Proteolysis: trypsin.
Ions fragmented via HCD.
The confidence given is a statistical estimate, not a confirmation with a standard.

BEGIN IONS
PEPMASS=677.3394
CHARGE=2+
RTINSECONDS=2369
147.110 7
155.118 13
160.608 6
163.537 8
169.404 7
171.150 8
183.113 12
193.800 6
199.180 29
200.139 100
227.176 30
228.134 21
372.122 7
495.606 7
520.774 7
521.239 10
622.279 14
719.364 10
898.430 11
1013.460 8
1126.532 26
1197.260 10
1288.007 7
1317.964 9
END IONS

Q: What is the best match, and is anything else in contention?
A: NILDYITMENK (prob. 0.99)

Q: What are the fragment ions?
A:
- y1+, 147.110
- int. IL-CO, 199.180
- a2+, 200.139
- int. IL, 227.176
- b2+, 228.134
- y4+, 521.239
- y5+, 622.279
- y7+, 898.430
- y8+, 1013.460
- y9+, 1126.532

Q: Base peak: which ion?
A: That peak, m/z 200.139, is a2+: the first 2 residues (NI), charge 1+, minus CO.

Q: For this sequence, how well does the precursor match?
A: Error in ppm: -0.3 (calculated m/z 677.3396).